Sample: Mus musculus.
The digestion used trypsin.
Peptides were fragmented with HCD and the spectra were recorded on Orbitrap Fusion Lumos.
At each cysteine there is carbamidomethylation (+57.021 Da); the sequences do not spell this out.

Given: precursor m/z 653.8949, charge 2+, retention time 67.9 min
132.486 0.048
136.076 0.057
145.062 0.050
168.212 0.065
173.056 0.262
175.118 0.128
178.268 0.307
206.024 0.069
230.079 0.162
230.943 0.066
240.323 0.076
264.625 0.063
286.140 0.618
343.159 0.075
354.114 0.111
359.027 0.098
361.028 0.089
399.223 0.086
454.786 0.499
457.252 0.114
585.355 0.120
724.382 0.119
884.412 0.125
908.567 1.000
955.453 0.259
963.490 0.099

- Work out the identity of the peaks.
  175.118 → y1
457.252 → y4
585.355 → y5
908.567 → y8
454.786 → y8²⁺
173.056 → b1
286.140 → b2
399.223 → b3
145.062 → a1

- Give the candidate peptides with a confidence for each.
  (+43.01)-ELLPLIKPQGR, 90%

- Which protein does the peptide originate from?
  Carbonyl reductase [NADPH] 1 (Cbr1, P48758), residues 124 to 134.

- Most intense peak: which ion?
  The ion y8 accounts for m/z 908.567: the last 8 residues (PLIKPQGR), charge 1+.